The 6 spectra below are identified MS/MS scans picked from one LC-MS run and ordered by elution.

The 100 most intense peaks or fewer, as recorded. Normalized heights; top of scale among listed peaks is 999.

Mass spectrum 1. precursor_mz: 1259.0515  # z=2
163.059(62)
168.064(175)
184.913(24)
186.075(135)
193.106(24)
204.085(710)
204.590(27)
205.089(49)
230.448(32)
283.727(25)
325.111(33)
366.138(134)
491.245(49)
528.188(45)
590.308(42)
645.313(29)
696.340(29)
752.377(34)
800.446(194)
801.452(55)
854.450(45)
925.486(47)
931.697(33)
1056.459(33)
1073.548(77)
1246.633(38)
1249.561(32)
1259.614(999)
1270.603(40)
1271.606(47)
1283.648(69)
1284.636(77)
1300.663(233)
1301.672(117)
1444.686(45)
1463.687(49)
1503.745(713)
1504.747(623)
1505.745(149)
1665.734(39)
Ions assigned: [(168.064, "oxonium HexNAc-2H2O"), (186.075, "oxonium HexNAc-H2O"), (204.085, "oxonium HexNAc"), (205.089, "oxonium HexNAc M+1"), (366.138, "oxonium HexHexNAc"), (491.245, "y5"), (528.188, "oxonium Hex2HexNAc"), (590.308, "y6"), (752.377, "Y1^2"), (800.446, "y8"), (801.452, "y8 M+1"), (1073.548, "y11"), (1300.663, "Y0"), (1301.672, "Y0 M+1"), (1503.745, "Y1"), (1504.747, "Y1 M+1"), (1505.745, "Y1 M+2")]
Candidates:
#1 LN[+1216.4229]GTDPIVAADSK [90%]
PTMs: an N-glycan of composition HexNAc2Hex5 on N2
Cleavages seen: 4 of 12
Residues whose order the peaks leave open: L1-N2, G3-D5, P6-I7, A9-K13

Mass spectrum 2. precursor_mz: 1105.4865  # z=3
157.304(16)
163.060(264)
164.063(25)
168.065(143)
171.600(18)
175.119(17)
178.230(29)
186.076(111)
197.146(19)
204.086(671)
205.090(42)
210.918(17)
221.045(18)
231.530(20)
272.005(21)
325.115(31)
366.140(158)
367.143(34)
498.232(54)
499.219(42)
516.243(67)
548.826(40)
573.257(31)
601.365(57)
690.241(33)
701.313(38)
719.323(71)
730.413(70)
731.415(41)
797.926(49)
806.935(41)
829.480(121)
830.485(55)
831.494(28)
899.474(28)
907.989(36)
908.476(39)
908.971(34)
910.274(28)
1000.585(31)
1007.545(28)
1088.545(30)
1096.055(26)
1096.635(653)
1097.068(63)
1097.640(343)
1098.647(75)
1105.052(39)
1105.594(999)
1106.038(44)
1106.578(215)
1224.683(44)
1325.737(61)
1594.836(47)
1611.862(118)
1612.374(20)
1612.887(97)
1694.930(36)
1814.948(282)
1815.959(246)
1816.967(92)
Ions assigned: [(168.065, "oxonium HexNAc-2H2O"), (186.076, "oxonium HexNAc-H2O"), (204.086, "oxonium HexNAc"), (205.090, "oxonium HexNAc M+1"), (366.140, "oxonium HexHexNAc"), (367.143, "oxonium HexHexNAc M+1"), (498.232, "b5-H2O"), (499.219, "b5-NH3"), (516.243, "b5"), (548.826, "y11^2"), (601.365, "y6"), (730.413, "y7"), (731.415, "y7 M+1"), (829.480, "y8"), (830.485, "y8 M+1"), (831.494, "y8 M+2"), (907.989, "Y1^2"), (1096.635, "y11"), (1097.640, "y11 M+1"), (1098.647, "y11 M+2"), (1224.683, "y12"), (1325.737, "y13"), (1611.862, "Y0"), (1814.948, "Y1"), (1815.959, "Y1 M+1"), (1816.967, "Y1 M+2")]
Candidates:
#1 AN[+1702.5813]TTQPGIVEGGQVLK [90%]
PTMs: an N-glycan of composition HexNAc2Hex8 on N2
Cleavages seen: 6 of 15
Residues whose order the peaks leave open: A1-T3, P6-I8, G11-K16

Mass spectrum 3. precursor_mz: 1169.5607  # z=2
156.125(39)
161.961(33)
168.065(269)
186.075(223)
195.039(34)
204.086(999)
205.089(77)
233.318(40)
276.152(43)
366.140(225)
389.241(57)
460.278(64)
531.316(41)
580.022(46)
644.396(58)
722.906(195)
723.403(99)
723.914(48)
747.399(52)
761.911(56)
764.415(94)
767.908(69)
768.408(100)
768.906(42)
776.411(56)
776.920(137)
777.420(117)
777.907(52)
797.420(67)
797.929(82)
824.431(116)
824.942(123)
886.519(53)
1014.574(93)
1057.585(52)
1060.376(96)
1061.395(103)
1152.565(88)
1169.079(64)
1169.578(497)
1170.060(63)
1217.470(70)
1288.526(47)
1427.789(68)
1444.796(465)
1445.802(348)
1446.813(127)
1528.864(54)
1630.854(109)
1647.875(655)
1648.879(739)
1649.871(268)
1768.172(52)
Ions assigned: [(168.065, "oxonium HexNAc-2H2O"), (186.075, "oxonium HexNAc-H2O"), (204.086, "oxonium HexNAc"), (205.089, "oxonium HexNAc M+1"), (276.152, "y2"), (366.140, "oxonium HexHexNAc"), (389.241, "y3"), (460.278, "y4"), (531.316, "y5"), (644.396, "y6"), (722.906, "Y0^2"), (723.403, "Y0^2 M+1"), (824.431, "Y1^2"), (886.519, "y8"), (1014.574, "y9"), (1444.796, "Y0"), (1445.802, "Y0 M+1"), (1446.813, "Y0 M+2"), (1647.875, "Y1"), (1648.879, "Y1 M+1"), (1649.871, "Y1 M+2")]
Candidates:
#1 N[+892.3172]STKQEILAALEK picked at isotope +1 [90%]
PTMs: an N-glycan of composition HexNAc2Hex3 on N1
Cleavages seen: 7 of 12
Residues whose order the peaks leave open: N1-K4, E6-I7, E12-K13

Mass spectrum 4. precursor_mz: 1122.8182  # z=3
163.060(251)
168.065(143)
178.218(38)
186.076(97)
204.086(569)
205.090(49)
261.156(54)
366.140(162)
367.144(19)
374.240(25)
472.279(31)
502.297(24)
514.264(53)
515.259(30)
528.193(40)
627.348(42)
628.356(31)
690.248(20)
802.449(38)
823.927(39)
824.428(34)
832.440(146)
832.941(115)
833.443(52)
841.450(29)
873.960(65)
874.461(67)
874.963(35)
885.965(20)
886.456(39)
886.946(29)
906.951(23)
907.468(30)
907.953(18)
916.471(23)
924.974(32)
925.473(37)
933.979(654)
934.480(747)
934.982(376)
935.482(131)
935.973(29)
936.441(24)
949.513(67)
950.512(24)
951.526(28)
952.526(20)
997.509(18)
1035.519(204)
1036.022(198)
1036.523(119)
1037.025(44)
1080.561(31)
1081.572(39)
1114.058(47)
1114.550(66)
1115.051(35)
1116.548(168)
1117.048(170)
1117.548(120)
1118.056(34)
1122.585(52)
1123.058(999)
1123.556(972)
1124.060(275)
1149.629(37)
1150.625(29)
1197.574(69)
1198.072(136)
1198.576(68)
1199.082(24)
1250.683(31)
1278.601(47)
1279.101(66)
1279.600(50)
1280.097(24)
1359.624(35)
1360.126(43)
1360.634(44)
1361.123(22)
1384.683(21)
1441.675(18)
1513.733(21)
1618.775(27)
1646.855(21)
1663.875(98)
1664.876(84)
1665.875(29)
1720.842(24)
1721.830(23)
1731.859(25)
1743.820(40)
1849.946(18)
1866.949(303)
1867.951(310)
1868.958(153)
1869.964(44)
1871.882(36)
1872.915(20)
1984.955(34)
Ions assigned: [(168.065, "oxonium HexNAc-2H2O"), (186.076, "oxonium HexNAc-H2O"), (204.086, "oxonium HexNAc"), (205.090, "oxonium HexNAc M+1"), (366.140, "oxonium HexHexNAc"), (367.144, "oxonium HexHexNAc M+1"), (472.279, "y4"), (528.193, "oxonium Hex2HexNAc"), (802.449, "y7"), (832.440, "Y0^2"), (832.941, "Y0^2 M+1"), (833.443, "Y0^2 M+2"), (933.979, "Y1^2"), (934.480, "Y1^2 M+1"), (934.982, "Y1^2 M+2"), (935.482, "Y1^2 M+3"), (949.513, "y8"), (950.512, "y8 M+1"), (1035.519, "Y2^2"), (1036.022, "Y2^2 M+1"), (1036.523, "Y2^2 M+2"), (1037.025, "Y2^2 M+3"), (1116.548, "Y3^2"), (1117.048, "Y3^2 M+1"), (1117.548, "Y3^2 M+2"), (1118.056, "Y3^2 M+3"), (1149.629, "y10"), (1150.625, "y10 M+1"), (1197.574, "Y4^2"), (1198.072, "Y4^2 M+1"), (1198.576, "Y4^2 M+2"), (1199.082, "Y4^2 M+3"), (1250.683, "y11"), (1278.601, "Y5^2"), (1279.101, "Y5^2 M+1"), (1279.600, "Y5^2 M+2"), (1280.097, "Y5^2 M+3"), (1663.875, "Y0"), (1664.876, "Y0 M+1"), (1665.875, "Y0 M+2"), (1866.949, "Y1"), (1867.951, "Y1 M+1"), (1868.958, "Y1 M+2"), (1869.964, "Y1 M+3")]
Candidates:
#1 GELN[+1702.5813]TSIFSSRPIDK [90%]
PTMs: an N-glycan of composition HexNAc2Hex8 on N4
Cleavages seen: 5 of 14
Residues whose order the peaks leave open: G1-N4, S6-I7, S9-R11, P12-K15

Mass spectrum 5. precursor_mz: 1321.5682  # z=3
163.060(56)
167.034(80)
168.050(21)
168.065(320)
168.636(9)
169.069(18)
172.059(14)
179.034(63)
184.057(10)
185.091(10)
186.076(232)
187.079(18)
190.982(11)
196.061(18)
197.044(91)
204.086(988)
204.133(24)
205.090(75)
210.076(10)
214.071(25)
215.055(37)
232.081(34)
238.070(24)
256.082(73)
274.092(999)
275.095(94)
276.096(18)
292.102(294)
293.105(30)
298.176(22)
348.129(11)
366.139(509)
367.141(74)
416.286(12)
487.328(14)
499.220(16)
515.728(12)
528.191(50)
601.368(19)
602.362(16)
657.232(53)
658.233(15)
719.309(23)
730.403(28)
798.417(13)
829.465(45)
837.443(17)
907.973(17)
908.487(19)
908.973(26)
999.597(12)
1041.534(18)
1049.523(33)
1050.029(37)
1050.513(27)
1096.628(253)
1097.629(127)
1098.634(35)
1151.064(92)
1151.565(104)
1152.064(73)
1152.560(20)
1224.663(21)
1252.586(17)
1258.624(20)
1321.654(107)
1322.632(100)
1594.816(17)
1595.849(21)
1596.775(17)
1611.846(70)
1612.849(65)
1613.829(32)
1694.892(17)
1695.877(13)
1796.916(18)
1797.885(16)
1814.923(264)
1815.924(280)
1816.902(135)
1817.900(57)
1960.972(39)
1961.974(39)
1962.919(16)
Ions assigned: [(168.065, "oxonium HexNAc-2H2O"), (169.069, "oxonium HexNAc-2H2O M+1"), (186.076, "oxonium HexNAc-H2O"), (187.079, "oxonium HexNAc-H2O M+1"), (204.086, "oxonium HexNAc"), (205.090, "oxonium HexNAc M+1"), (366.139, "oxonium HexHexNAc"), (367.141, "oxonium HexHexNAc M+1"), (487.328, "y4"), (499.220, "b5-NH3"), (528.191, "oxonium Hex2HexNAc"), (601.368, "y6"), (730.403, "y7"), (829.465, "y8"), (907.973, "Y1^2"), (999.597, "y10"), (1050.513, "b11-H2O"), (1096.628, "y11"), (1097.629, "y11 M+1"), (1098.634, "y11 M+2"), (1252.586, "Y5^2"), (1611.846, "Y0"), (1612.849, "Y0 M+1"), (1814.923, "Y1"), (1815.924, "Y1 M+1")]
Candidates:
#1 ANTTQPGIVEGGQVLK plus an N-glycan near 2351 Da; its composition is open [90%]

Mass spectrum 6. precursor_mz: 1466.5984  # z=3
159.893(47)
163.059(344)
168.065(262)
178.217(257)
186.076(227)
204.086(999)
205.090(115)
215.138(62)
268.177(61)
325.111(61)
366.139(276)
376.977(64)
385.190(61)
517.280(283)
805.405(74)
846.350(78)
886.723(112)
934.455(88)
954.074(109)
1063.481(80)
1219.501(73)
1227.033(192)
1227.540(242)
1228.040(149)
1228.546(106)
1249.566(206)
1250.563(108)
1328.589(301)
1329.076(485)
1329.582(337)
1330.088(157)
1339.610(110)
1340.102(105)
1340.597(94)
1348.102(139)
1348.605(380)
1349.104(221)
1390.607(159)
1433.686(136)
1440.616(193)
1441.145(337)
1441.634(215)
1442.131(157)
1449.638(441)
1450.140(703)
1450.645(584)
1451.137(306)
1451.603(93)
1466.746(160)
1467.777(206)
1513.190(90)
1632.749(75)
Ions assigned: [(168.065, "oxonium HexNAc-2H2O"), (186.076, "oxonium HexNAc-H2O"), (204.086, "oxonium HexNAc"), (205.090, "oxonium HexNAc M+1"), (215.138, "a2"), (366.139, "oxonium HexHexNAc"), (517.280, "y4"), (805.405, "y6"), (934.455, "y7"), (1063.481, "y8"), (1227.033, "y20^2"), (1227.540, "y20^2 M+1"), (1228.040, "y20^2 M+2"), (1228.546, "y20^2 M+3"), (1249.566, "y9"), (1250.563, "y9 M+1"), (1348.102, "Y0^2"), (1348.605, "Y0^2 M+1"), (1349.104, "Y0^2 M+2"), (1433.686, "y11"), (1449.638, "Y1^2"), (1450.140, "Y1^2 M+1"), (1450.645, "Y1^2 M+2"), (1451.137, "Y1^2 M+3"), (1632.749, "b14")]
Candidates:
#1 ELPGVC[+57.0215]N[+1702.5813]ETMMALWEEC[+57.0215]KPC[+57.0215]LK [90%]
PTMs: carbamidomethylation on C6, an N-glycan of composition HexNAc2Hex8 on N7, carbamidomethylation on C17 and carbamidomethylation on C20
Cleavages seen: 7 of 21
Residues whose order the peaks leave open: E1-L2, P3-M11, A12-L13, C17-K18, P19-K22

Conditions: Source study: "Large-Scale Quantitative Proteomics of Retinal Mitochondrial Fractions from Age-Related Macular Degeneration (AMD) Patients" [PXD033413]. Organism(s): Homo sapiens. Experimental condition: material: retinal pigment epithelium, organelle-enriched fraction; clinical group: early AMD (Minnesota Grading System stage 2). Proteolysis was carried out with trypsin. Acquired on Orbitrap Fusion Lumos.